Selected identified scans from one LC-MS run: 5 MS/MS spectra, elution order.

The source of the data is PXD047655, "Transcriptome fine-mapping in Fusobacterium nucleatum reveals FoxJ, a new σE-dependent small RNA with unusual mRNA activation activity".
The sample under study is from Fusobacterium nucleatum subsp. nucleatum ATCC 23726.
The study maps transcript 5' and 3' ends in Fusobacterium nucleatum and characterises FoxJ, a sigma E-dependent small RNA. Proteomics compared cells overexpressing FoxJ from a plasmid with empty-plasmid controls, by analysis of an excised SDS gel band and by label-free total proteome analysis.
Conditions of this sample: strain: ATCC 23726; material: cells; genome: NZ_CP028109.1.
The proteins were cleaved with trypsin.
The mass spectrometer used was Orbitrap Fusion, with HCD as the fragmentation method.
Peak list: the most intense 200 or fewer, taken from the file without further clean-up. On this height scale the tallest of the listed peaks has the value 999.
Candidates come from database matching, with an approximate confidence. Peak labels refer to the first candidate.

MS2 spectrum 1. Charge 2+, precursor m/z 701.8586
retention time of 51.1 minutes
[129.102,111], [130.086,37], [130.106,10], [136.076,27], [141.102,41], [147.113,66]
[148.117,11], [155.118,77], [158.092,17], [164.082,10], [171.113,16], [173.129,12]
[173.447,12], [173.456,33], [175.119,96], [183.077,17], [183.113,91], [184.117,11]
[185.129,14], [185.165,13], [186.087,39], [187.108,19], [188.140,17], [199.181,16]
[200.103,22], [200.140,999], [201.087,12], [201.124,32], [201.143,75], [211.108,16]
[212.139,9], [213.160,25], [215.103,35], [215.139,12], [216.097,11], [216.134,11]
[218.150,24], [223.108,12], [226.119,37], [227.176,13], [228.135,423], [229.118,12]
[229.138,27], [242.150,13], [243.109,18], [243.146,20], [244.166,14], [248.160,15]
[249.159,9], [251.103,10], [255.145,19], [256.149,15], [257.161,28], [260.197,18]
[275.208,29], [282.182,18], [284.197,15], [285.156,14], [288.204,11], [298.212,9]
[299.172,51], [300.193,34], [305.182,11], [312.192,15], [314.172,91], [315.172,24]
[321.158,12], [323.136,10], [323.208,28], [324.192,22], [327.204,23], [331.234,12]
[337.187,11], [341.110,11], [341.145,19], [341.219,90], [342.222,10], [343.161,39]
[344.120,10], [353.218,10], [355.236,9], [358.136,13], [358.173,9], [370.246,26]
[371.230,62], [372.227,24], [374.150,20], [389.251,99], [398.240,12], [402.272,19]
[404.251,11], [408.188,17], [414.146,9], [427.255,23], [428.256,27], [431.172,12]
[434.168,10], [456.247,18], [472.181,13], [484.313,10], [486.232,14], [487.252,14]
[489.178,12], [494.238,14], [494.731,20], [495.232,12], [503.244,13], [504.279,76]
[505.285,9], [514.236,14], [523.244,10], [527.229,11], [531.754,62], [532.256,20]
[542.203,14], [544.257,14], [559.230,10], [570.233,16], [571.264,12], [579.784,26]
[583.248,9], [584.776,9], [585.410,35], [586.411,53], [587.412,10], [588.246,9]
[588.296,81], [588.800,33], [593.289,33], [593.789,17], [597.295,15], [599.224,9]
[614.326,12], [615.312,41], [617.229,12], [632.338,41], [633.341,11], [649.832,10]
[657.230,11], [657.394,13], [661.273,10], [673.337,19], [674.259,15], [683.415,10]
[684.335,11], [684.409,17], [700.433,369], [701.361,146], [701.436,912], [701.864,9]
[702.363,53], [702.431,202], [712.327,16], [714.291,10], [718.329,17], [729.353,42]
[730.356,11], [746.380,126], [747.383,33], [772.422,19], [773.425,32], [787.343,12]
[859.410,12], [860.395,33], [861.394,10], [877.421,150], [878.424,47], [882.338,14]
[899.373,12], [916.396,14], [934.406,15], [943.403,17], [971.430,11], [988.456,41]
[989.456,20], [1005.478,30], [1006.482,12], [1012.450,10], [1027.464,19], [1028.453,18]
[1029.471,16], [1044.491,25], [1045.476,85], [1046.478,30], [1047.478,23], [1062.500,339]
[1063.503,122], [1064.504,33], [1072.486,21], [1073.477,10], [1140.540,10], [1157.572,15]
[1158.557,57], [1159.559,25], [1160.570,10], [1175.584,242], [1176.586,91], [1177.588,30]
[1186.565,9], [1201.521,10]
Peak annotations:
129.102  y1-18
130.086  y1-17
130.106  y1-18+i
147.113  y1
148.117  y1+i
158.092  int. GQ-28
171.113  int. LG
186.087  int. GQ
199.181  int. IL-28
200.140  a2
201.143  a2+i
211.108  b2-17
227.176  int. IL
228.135  b2
229.138  b2+i
243.109  int. NQ
243.146  int. NK
275.208  y2
284.197  int. ILG
299.172  int. LGQ
323.208  b3-18
324.192  b3-17
341.219  b3
342.222  b3+i
358.136  int. NQD
358.173  int. DNK
370.246  a4
372.227  y3-17
374.150  int. QMN
389.251  y3
398.240  b4
431.172  int. GQMN
472.181  int. NQDN
486.232  int. QDNK
487.252  y4-17
489.178  int. MNQD
494.238  y8-18^2
494.731  y8-17^2
495.232  y8-17^2+i
503.244  y8^2
504.279  y4
505.285  y4+i
523.244  y9-17^2
531.754  y9^2
532.256  y9^2+i
579.784  y10-17^2
588.296  y10^2
588.800  y10^2+i
614.326  y5-18
615.312  y5-17
632.338  y5
633.341  y5+i
701.864  parent^2
729.353  y6-17
730.356  y6-17+i
746.380  y6
747.383  y6+i
859.410  y7-18
860.395  y7-17
861.394  y7-17+i
877.421  y7
878.424  y7+i
988.456  y8-17
989.456  y8-17+i
1005.478  y8
1006.482  y8+i
1044.491  y9-18
1045.476  y9-17
1046.478  y9-17+i
1047.478  y9-17+2i
1062.500  y9
1063.503  y9+i
1064.504  y9+2i
1157.572  y10-18
1158.557  y10-17
1159.559  y10-17+i
1160.570  y10-17+2i
1175.584  y10
1176.586  y10+i
1177.588  y10+2i
Candidate: NILGQMNQDNKK 99%
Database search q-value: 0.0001
Residues the ladder does not order: N1-I2

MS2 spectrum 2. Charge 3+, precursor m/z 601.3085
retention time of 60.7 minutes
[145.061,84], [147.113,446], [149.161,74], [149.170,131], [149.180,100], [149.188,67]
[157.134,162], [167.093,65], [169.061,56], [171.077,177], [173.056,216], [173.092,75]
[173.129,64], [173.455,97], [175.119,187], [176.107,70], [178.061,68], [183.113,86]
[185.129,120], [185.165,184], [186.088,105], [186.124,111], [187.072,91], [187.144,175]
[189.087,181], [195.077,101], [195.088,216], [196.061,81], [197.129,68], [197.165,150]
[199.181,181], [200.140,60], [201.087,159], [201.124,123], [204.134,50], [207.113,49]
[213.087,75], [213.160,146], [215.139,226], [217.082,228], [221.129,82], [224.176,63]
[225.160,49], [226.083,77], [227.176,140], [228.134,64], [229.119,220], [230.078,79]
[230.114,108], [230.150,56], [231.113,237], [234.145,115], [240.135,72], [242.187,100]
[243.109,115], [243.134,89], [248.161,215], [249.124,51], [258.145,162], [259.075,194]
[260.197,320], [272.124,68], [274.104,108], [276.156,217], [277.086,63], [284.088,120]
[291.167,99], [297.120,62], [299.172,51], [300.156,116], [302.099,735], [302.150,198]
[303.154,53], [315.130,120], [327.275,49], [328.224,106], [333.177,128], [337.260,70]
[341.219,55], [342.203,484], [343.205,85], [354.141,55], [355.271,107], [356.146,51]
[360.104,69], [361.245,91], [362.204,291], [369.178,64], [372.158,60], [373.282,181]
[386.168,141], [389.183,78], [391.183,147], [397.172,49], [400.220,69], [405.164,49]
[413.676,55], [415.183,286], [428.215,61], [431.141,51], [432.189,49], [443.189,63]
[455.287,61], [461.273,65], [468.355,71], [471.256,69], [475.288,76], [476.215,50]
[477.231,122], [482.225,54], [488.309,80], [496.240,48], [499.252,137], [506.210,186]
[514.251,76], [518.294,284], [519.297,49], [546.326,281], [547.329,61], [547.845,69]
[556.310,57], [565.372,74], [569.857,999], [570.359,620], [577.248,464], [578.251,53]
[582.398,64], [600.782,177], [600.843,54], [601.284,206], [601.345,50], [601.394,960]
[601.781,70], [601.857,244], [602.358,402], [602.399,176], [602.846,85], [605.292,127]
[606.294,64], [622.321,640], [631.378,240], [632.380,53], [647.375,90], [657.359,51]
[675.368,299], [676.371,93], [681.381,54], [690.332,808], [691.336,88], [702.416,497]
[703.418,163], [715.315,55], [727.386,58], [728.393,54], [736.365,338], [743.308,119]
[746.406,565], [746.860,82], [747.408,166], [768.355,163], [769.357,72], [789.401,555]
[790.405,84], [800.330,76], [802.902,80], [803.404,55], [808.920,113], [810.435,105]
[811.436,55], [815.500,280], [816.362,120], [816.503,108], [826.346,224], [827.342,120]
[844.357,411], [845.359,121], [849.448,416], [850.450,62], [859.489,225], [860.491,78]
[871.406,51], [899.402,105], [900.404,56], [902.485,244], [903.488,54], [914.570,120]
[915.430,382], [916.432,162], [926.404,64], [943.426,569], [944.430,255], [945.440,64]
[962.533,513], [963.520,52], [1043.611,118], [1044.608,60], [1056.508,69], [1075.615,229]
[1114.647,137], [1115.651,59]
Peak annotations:
147.113  y1
230.078  b2
230.150  y2-18
248.161  y2
361.245  y3
372.158  b6^2
413.676  b7-18^2
475.288  y4
546.326  y5
547.329  y5+i
657.359  y6-18
675.368  y6
676.371  y6+i
715.315  a6
743.308  b6
746.406  y7
747.408  y7+i
816.362  a7
826.346  b7-18
844.357  b7
845.359  b7+i
859.489  y8
860.491  y8+i
915.430  a8
916.432  a8+i
926.404  b8-17
943.426  b8
944.430  b8+i
945.440  b8+2i
1056.508  b9
Candidate: DNNNRETVIAEANITK 99%
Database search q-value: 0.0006
Residues the ladder does not order: D1-N2, N3-E6

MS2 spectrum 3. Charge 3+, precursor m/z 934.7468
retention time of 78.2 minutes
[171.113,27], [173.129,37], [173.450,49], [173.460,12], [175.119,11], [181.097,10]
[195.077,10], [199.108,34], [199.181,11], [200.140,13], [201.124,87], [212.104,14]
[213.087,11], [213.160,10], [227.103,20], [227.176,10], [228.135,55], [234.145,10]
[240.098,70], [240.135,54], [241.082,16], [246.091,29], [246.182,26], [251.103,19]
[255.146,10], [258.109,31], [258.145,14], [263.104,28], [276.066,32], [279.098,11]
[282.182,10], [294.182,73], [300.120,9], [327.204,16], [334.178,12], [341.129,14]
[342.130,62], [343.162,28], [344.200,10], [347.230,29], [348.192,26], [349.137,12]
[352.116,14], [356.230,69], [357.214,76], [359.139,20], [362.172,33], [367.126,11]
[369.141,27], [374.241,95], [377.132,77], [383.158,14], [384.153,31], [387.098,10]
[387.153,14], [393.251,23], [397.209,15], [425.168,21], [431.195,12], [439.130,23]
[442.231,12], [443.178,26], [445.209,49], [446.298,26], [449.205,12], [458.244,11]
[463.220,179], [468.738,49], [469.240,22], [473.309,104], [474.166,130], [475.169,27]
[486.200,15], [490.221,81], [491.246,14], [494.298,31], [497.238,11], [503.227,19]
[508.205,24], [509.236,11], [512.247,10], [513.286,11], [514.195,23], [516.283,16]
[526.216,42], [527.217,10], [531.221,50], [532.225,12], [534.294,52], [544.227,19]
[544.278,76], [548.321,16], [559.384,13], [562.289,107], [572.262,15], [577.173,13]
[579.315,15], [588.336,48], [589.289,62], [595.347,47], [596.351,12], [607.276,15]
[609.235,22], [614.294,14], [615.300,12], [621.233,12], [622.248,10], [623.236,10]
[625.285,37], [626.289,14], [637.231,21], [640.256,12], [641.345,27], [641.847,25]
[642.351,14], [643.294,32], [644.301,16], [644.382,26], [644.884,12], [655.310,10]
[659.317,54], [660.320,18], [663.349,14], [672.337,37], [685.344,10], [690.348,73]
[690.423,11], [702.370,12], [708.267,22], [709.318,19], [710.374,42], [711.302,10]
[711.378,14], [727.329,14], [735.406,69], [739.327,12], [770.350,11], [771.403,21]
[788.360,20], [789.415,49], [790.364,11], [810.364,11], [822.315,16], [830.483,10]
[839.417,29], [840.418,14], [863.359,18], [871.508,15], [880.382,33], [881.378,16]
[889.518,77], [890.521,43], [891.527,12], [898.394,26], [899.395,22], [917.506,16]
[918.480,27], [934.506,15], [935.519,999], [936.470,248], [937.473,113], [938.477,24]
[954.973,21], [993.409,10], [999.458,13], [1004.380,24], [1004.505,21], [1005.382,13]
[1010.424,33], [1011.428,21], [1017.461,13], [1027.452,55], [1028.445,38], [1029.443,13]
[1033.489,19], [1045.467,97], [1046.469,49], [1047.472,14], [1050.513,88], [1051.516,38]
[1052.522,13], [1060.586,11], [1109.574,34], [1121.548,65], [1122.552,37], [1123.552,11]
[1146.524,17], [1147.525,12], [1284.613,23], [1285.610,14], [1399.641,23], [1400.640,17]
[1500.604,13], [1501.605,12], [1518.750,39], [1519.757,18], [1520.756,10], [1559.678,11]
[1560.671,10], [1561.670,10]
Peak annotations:
240.098  b2-18
241.082  b2-17
258.109  b2
294.182  y2
341.129  int. PTC[Carbamidomethyl]-18
342.130  int. PED
348.192  int. TVF
359.139  int. PTC[Carbamidomethyl]
369.141  b3-18
384.153  int. PDGN
387.153  b3
393.251  y3
439.130  int. C[Carbamidomethyl]DY
443.178  int. PEDT
468.738  y8^2
469.240  y8^2+i
474.166  int. PTC[Carbamidomethyl]D
475.169  int. PTC[Carbamidomethyl]D+i
494.298  y4
497.238  b4-18
531.221  int. PDGNF
532.225  int. PDGNF+i
544.227  int. PEDTT
595.347  y5
596.351  y5+i
637.231  int. PTC[Carbamidomethyl]DY
643.294  int. PEDTTV
644.301  int. PEDTTV+i
708.267  int. PTC[Carbamidomethyl]DYA
709.318  b6-18
710.374  y6
711.378  y6+i
727.329  b6
839.417  y7
840.418  y7+i
880.382  b8-18
881.378  b8-18+i
898.394  b8
899.395  b8+i
936.470  y8
937.473  y8+i
938.477  y8+2i
1017.461  a9
1027.452  b9-18
1033.489  y9-17
1045.467  b9
1046.469  b9+i
1047.472  b9+2i
1050.513  y9
1051.516  y9+i
1052.522  y9+2i
1121.548  y10
1122.552  y10+i
1123.552  y10+2i
1284.613  y11
1285.610  y11+i
1399.641  y12
1400.640  y12+i
1500.604  b13-18
1501.605  b13-18+i
1559.678  y13
1560.671  y13+i
1561.670  y13+2i
Candidate: EQEKPDGNFPTC[Carbamidomethyl]DYANPEDTTVFK 99%
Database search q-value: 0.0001
Residues the ladder does not order: E1-Q2, K4-D6, G7-N8, P10-T11, F23-K24

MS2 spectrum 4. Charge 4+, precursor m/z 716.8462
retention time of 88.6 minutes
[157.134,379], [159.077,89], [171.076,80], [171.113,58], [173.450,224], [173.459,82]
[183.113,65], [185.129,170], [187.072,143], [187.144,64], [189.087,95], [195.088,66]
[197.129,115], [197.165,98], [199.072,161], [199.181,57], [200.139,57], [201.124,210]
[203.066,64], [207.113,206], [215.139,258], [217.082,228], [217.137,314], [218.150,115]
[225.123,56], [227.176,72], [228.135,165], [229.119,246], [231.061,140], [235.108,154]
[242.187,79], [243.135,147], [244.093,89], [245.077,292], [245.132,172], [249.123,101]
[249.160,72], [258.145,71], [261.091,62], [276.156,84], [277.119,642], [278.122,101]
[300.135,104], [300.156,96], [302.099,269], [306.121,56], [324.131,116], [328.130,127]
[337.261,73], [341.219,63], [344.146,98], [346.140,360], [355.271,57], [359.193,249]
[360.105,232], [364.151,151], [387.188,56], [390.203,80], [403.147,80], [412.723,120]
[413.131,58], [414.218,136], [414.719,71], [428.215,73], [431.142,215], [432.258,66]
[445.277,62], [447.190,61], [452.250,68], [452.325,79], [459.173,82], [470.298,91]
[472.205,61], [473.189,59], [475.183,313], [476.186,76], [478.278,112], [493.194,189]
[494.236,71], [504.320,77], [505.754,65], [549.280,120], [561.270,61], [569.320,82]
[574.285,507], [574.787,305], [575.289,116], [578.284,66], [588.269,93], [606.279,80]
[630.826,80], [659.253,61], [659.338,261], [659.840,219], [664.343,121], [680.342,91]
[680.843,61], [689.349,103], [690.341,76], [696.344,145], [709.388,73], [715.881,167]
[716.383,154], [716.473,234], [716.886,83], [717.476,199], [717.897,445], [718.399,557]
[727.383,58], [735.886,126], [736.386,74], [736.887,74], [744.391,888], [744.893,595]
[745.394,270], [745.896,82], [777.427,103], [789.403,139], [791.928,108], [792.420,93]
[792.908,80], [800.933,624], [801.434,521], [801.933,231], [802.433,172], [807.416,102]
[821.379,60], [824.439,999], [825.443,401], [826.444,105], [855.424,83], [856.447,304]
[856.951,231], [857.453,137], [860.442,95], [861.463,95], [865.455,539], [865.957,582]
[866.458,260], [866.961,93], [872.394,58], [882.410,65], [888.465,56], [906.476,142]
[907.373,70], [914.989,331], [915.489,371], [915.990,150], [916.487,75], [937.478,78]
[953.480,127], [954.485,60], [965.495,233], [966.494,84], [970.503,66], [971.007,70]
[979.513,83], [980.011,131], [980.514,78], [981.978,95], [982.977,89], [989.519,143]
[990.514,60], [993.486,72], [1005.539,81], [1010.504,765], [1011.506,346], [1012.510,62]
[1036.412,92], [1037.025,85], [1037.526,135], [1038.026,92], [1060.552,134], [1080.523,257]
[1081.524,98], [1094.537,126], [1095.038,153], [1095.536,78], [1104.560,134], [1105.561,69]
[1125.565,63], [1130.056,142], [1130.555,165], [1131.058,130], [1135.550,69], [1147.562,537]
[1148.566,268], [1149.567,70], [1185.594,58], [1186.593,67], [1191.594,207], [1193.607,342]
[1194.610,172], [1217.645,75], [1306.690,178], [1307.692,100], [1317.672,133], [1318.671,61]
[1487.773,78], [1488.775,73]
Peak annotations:
157.134  int. IA-28
159.077  int. GT
171.113  int. IG
185.129  int. IA
187.072  int. AD
189.087  a2
195.088  int. HG
199.072  b2-18
201.124  int. EV-28
203.066  int. DD-28
207.113  int. SF-28
217.082  b2
228.135  int. GLG
229.119  int. EV
231.061  int. DD
235.108  int. SF
243.135  y6^3
245.077  int. DE
249.123  int. FE-28
258.145  y2-18
276.156  y2
277.119  int. FE
278.122  int. FE+i
300.156  int. IAD
302.099  int. ADD
306.121  int. HGE-18
324.131  int. HGE
341.219  int. IGLG
344.146  int. DEV
346.140  b3-18
360.105  int. DDE
364.151  b3
390.203  int. FEI
412.723  y7^2
431.142  int. ADDE
432.258  y3
459.173  int. DDEV
473.189  int. DEVE
475.183  b4-18
476.186  b4-18+i
493.194  b4
505.754  y9^2
569.320  y4
574.285  y10^2
574.787  y10^2+i
575.289  y10^2+2i
578.284  a5
588.269  b5-18
606.279  b5
630.826  y11^2
659.338  y12^2
659.840  y12^2+i
727.383  y6
744.391  y14^2
744.893  y14^2+i
745.394  y14^2+2i
745.896  y14^2+3i
791.928  y15-18^2
800.933  y15^2
801.434  y15^2+i
801.933  y15^2+2i
802.433  y15^2+3i
807.416  y7-17
824.439  y7
825.443  y7+i
826.444  y7+2i
856.447  y16-18^2
856.951  y16-18^2+i
857.453  y16-18^2+2i
865.455  y16^2
865.957  y16^2+i
866.458  y16^2+2i
866.961  y16^2+3i
906.476  y17-17^2
907.373  b8
914.989  y17^2
915.489  y17^2+i
915.990  y17^2+2i
916.487  y17^2+3i
953.480  y8
954.485  y8+i
970.503  y18-18^2
971.007  y18-18^2+i
979.513  y18^2
980.011  y18^2+i
980.514  y18^2+2i
993.486  y9-17
1010.504  y9
1011.506  y9+i
1012.510  y9+2i
1036.412  b9
1037.025  y19^2
1037.526  y19^2+i
1038.026  y19^2+2i
1094.537  y20^2
1095.038  y20^2+i
1095.536  y20^2+2i
1130.056  y21^2
1130.555  y21^2+i
1131.058  y21^2+2i
1147.562  y10
1148.566  y10+i
1149.567  y10+2i
1186.593  y22^2
1317.672  y12
1318.671  y12+i
1487.773  y14
1488.775  y14+i
Candidate: ESFEIADDEVEIGLGIHGEPGTHREK 99%
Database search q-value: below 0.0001
Residues the ladder does not order: E1-S2, G13-L14, G21-T22, E25-K26

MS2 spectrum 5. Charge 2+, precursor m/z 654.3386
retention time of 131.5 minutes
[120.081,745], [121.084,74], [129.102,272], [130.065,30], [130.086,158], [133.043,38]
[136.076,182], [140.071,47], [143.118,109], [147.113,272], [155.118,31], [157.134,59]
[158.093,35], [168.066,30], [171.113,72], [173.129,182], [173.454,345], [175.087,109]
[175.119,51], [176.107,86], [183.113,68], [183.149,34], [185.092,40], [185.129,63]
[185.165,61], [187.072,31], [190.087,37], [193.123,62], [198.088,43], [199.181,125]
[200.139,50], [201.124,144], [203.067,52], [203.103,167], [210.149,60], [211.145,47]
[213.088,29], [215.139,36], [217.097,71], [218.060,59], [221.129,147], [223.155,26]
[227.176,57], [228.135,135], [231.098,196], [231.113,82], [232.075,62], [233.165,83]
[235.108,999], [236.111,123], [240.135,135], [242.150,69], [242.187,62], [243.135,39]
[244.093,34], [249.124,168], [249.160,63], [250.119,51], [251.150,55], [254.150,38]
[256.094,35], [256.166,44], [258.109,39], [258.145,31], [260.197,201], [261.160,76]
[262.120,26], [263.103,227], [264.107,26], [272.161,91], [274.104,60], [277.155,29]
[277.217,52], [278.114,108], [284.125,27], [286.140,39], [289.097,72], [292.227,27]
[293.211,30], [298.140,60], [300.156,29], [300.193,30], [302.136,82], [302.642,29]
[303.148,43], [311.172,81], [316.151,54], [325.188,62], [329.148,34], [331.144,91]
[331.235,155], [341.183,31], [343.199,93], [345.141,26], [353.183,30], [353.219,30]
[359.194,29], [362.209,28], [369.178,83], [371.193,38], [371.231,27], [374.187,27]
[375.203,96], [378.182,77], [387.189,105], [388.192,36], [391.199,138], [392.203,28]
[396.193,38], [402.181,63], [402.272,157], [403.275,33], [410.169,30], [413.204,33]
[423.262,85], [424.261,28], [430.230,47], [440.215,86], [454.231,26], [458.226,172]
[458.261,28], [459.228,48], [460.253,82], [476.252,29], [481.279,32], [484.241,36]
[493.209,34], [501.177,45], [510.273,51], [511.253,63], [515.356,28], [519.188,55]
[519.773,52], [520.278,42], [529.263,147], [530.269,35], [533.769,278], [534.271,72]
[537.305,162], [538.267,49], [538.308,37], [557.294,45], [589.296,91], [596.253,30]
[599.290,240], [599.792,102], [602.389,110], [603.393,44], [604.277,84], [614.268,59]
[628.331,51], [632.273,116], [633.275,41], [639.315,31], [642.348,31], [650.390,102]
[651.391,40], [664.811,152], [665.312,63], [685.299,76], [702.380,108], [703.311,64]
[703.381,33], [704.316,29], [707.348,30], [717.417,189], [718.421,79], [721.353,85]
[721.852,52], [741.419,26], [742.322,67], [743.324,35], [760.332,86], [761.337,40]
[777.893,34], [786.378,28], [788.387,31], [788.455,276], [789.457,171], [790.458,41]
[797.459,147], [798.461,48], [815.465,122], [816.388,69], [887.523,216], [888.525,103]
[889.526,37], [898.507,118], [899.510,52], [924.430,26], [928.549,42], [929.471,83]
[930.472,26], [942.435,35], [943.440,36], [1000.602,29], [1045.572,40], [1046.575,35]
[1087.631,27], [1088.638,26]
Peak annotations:
120.081  immonium F
121.084  immonium F+i
129.102  y1-18
130.086  y1-17
136.076  immonium Y
147.113  y1
235.108  a2
236.111  a2+i
242.187  y2-18
260.197  y2
263.103  b2
264.107  b2+i
362.209  int. TFI
375.203  int. FIN
378.182  int. FFT-18
391.199  int. INY
392.203  int. INY+i
396.193  int. FFT
410.169  b3
423.262  y3
424.261  y3+i
476.252  int. TFIN
493.209  b4-18
537.305  y4
538.267  int. FINY
538.308  y4+i
650.390  y5
651.391  y5+i
797.459  y6
798.461  y6+i
898.507  y7
899.510  y7+i
1045.572  y8
1046.575  y8+i
Candidate: DFFTFINYIK 99%
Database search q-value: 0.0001
Residues the ladder does not order: D1-F2
Apparently also in the isolation window: TEAC[Carbamidomethyl]GIAGLSIVADSLAAIK/3 at m/z 654.02, with b2 231.098, b3 302.136, y3 331.235, y4 402.272, y5 515.356, b5 519.188, y6 602.389, b6 632.273, b7 703.311, y7 717.417, b8 760.332, y8 788.455, y9 887.523, y10 1000.602